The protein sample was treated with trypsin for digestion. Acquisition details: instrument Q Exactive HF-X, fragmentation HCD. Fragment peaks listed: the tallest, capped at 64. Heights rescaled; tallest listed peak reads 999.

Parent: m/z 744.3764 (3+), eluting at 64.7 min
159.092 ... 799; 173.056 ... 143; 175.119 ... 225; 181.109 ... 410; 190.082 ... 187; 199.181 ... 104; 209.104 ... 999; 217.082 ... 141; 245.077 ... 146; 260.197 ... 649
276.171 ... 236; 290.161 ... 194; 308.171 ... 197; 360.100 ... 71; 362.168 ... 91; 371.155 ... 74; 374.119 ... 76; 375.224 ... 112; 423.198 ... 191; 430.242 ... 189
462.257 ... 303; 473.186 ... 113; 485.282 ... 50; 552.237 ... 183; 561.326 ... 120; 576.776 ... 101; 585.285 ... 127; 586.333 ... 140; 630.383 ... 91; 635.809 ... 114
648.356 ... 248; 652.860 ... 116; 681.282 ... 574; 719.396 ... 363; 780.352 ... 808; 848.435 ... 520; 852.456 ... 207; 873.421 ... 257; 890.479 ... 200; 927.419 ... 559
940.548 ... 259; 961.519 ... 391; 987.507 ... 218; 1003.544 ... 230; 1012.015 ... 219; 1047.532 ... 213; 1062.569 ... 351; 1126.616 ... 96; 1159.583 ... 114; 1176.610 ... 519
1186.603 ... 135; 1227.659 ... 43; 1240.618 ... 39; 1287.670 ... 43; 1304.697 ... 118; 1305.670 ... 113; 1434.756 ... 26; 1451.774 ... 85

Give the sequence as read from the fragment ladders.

With a charge of 3+, the precursor at m/z 744.3764 amounts to 2230.107 Da as a neutral molecule.

The y series goes from the C-terminus, and its starting value is water plus a proton (19.018):
y2 260.197: +241.179 = possibly K + L/I (order not shown)
y3 375.224: +115.027 = D
y4 462.257: +87.033 = S
y5 561.326: +99.069 = V
y6 648.356: +87.030 = S
y7 719.396: +71.040 = A
y8 848.435: +129.039 = E
y9 961.519: +113.084 = L/I
y10 1062.569: +101.050 = T
y11 1176.610: +114.041 = N
y12 1304.697: +128.087 = K
y13 1451.774: +147.077 = F
Subtracting the last y ion from MH+: 779.34 = an unresolved gap

The b-ion series, read from the N-terminus, with a start of 1.007 (one proton):
b2 209.104: +208.097 = possibly A + H (order not shown)
b3 308.171: +99.067 = V
b4 423.198: +115.027 = D
b5 552.237: +129.039 = E
b6 681.282: +129.045 = E
b7 780.352: +99.070 = V
b8 927.419: +147.067 = F

These steps get as far as [gap 208.097]VDEEVFKNTLEASVSD[gap 241.179], leaving the gaps open. I and L are not distinguished.

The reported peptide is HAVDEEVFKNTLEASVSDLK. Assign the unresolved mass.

HA weighs 208.096, for the gap of 208.097.
LK weighs 241.179, for the gap of 241.179.
Its calculated mass is 2230.112 Da, and the precursor gives 2230.107.

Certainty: 99%
Matched peaks: y2 260.20, y3 375.22, y4 462.26, y5 561.33, y6 648.36, y7 719.40, y8 848.44, y9 961.52, y10 1062.57, y11 1176.61, y12 1304.70, y12++ 652.86, y13 1451.77, y18++ 1012.02, y19++ 1047.53, b2 209.10, b3 308.17, b4 423.20, b5 552.24, b6 681.28, b7 780.35, b8 927.42, b10++ 585.29, b11++ 635.81, y11-NH3 1159.58, y12-NH3 1287.67, y13-NH3 1434.76, b3-H2O 290.16, a2 181.11, internal-DE-CO 217.08, internal-DE 245.08, internal-FK 276.17, internal-DEE 374.12, internal-VDEE 473.19